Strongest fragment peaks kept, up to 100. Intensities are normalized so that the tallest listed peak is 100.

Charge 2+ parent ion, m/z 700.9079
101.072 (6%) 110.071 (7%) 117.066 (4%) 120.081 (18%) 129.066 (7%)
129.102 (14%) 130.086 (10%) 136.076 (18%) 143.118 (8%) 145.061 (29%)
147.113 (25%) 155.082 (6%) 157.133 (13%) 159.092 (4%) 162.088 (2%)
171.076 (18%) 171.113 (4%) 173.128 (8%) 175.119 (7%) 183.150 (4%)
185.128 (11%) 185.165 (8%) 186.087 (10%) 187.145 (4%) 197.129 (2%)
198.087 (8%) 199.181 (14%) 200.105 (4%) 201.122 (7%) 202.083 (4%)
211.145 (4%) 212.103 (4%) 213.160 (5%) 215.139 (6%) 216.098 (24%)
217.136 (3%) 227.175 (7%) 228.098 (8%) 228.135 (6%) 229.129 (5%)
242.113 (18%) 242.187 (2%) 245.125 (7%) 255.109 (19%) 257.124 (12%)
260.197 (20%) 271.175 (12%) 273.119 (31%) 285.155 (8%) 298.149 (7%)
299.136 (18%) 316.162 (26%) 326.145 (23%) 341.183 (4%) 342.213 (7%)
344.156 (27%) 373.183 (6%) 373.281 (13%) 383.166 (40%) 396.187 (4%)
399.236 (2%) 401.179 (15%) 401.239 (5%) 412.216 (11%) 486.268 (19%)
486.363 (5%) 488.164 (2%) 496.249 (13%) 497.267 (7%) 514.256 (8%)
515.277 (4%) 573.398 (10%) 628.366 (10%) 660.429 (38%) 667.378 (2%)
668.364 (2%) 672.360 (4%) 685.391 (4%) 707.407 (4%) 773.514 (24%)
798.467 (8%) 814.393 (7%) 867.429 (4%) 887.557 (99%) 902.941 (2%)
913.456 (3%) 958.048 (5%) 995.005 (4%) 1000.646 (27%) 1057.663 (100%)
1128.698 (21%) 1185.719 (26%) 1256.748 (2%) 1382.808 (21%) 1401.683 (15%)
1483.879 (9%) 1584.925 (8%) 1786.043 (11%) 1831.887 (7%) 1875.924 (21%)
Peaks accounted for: 147.11 = y1+ +K, 260.20 = y2+ +I, 373.28 = y3+ +L, 486.36 = y4+ +L, 573.40 = y5+ +S, 660.43 = y6+ +S, 773.51 = y7+ +L, 887.56 = y8+ +N, 1000.65 = y9+ +I, 1057.66 = y10+ +G, 1128.70 = y11+ +A, 1185.72 = y12+ +G, 1256.75 = y13+ +A, 145.06 = b2+ +SG, 216.10 = b3+ +A, 273.12 = b4+ +G, 344.16 = b5+ +A, 401.18 = b6+ +G, 514.26 = b7+ +I, 129.10 = y1-H2O+, 130.09 = y1-NH3+, 242.19 = y2-H2O+, 198.09 = b3-H2O+, 255.11 = b4-H2O+, 326.15 = b5-H2O+, 383.17 = b6-H2O+, 496.25 = b7-H2O+, 117.07 = a2+, 245.13 = a4+, 316.16 = a5+, 373.18 = a6+, 486.27 = a7+, 101.07 = GA-CO internal, 129.07 = GA internal, 143.12 = GI-CO internal, 171.11 = GI internal, 173.13 = LS-CO internal, 186.09 = GAG internal, 199.18 = LL-CO internal, 200.11 = AGA internal, 201.12 = LS internal, 227.18 = LL internal, 228.14 = IN internal, 257.12 = GAGA internal, 285.16 = GIN internal, 401.24 = LSSL internal
Match: SGAGAGINLSSLLIK (confidence 99%)
Formula: C61H109N17O20
Mass error: -1.6 ppm
Observed mass: 1399.801 Da

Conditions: The sample under study is from Arabidopsis thaliana. Experimental condition: strain: Col-0; material: root; treatment: biotin 150 µM, 1 h; extract: streptavidin pull-down of biotinylated proteins. Proteins were cut into peptides with trypsin. Data were collected on Q Exactive HF. Where isotope peaks gave a fragment's charge, it was converted to its singly charged m/z.